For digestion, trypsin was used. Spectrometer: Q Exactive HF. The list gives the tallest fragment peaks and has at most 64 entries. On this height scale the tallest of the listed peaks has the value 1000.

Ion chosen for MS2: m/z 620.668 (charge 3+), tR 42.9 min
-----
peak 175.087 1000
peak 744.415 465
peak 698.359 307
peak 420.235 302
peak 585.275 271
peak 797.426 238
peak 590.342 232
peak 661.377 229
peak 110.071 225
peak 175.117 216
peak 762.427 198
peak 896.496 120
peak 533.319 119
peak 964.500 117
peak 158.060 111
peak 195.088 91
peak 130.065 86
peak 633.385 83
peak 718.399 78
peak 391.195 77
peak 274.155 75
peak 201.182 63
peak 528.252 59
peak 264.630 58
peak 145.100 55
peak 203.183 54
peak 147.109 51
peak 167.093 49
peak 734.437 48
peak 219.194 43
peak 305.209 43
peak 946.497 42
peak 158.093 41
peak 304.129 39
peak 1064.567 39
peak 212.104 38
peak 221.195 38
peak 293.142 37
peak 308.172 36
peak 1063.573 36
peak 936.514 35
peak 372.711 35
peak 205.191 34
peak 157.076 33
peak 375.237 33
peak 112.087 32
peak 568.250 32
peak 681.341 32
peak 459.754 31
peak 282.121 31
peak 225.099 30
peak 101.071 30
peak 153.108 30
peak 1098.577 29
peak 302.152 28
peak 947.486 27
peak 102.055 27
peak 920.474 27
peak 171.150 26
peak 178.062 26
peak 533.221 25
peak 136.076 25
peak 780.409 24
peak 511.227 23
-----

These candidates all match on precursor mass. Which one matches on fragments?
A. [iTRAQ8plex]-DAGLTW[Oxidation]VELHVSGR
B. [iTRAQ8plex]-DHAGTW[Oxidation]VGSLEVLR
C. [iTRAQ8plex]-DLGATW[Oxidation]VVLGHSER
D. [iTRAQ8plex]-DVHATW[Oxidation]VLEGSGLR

C, that is, [iTRAQ8plex]-DLGATW[Oxidation]VVLGHSER. Per candidate, the matched b and y ions number 9 for A, 2 for B, 17 for C and 2 for D.

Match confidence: highly likely, 90%
Fragment assignments:
m/z 102.055: imm(E)
m/z 110.071: imm(H)
m/z 112.087: imm(R-NH3)
m/z 158.093: y1-NH3
m/z 167.093: internal-GH-CO
m/z 175.117: y1
m/z 195.088: internal-GH
m/z 225.099: internal-HS
m/z 264.630: y4^2+
m/z 274.155: internal-W[Oxidation]V-CO
m/z 282.121: internal-GHS
m/z 293.142: y5^2+
m/z 302.152: internal-W[Oxidation]V
m/z 304.129: internal-TW[Oxidation]
m/z 308.172: internal-LGH
m/z 391.195: y3
m/z 420.235: b1
m/z 511.227: y4-NH3
m/z 528.252: y4
m/z 533.319: b2
m/z 568.250: y5-NH3
m/z 585.275: y5
m/z 590.342: b3
m/z 633.385: a4
m/z 661.377: b4
m/z 681.341: y6-NH3
m/z 698.359: y6
m/z 734.437: a5
m/z 744.415: b5-H2O
m/z 762.427: b5
m/z 780.409: y7-NH3
m/z 797.426: y7
m/z 896.496: y8
m/z 936.514: a6
m/z 946.497: b6-H2O
m/z 964.500: b6
m/z 1063.573: b7
m/z 1064.567: b7 isotope
m/z 1098.577: y9